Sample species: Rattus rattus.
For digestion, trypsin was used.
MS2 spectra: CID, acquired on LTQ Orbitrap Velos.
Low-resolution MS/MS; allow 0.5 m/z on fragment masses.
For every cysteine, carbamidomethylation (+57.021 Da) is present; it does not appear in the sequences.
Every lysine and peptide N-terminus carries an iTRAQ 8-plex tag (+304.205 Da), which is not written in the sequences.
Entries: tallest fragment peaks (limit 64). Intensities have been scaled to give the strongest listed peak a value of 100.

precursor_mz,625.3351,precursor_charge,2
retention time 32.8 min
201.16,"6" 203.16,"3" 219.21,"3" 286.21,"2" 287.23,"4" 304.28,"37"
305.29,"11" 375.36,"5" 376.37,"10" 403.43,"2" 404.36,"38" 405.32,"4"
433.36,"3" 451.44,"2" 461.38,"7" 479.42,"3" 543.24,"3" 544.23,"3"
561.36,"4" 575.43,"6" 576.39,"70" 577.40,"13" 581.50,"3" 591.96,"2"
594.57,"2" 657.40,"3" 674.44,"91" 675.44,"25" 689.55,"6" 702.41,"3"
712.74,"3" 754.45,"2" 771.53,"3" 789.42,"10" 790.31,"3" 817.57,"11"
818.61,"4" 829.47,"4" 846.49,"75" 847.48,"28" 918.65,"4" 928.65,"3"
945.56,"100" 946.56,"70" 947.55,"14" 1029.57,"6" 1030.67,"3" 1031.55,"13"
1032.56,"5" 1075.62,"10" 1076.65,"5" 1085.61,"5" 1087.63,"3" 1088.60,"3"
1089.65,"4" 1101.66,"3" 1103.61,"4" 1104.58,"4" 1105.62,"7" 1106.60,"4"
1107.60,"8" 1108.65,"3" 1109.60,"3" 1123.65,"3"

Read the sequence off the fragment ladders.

For the precursor at m/z 625.3351 in charge state 2+, the neutral mass is 1248.656 Da.

y series, C-terminal residue first, counted from water plus a proton (19.018):
y2 304.28: +285.26 = a gap that fits E + R, or V + W (order open)
y4 561.36: +257.08 = a gap that fits A + W, or C(+57.02) + P, or E + Q, or R + T (order open)
y5 674.44: +113.08 = L/I
y6 789.42: +114.98 = D
y7 846.49: +57.07 = G
Gap from the last y ion to MH+: 403.17 = V with the terminal +304.21

For the b series, read from the N-terminus and start from a proton (1.007):
b1 404.36: +403.35 = V with the terminal +304.21
b2 461.38: +57.02 = G
b3 576.39: +115.01 = D
b4 689.55: +113.16 = L/I
b5 817.57: +128.02 = Q
b7 1075.62: +258.05 = possibly E + E
MH+ - H2O - last b ion: 156.03 = R

The complement of y 304.28 lies 128.82 from b 817.57: E
The complement of y 304.28 lies 129.23 from b 1075.62: E

The matching peptide is VGDLQEER; 1248.662 Da is its calculated mass. These steps cannot tell L from I.

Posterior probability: 99%
Annotation:
286.21 y2-18
287.23 y2-17
304.28 y2
376.37 a1
404.36 b1
405.32 b1 M+1
461.38 b2
543.24 y4-18
561.36 y4
576.39 b3
577.40 b3 M+1
657.40 y5-17
674.44 y5
675.44 y5 M+1
689.55 b4
771.53 y6-18
789.42 y6
790.31 y6 M+1
817.57 b5
818.61 b5 M+1
829.47 y7-17
846.49 y7
847.48 y7 M+1
928.65 b6-18
1075.62 b7
1076.65 b7 M+1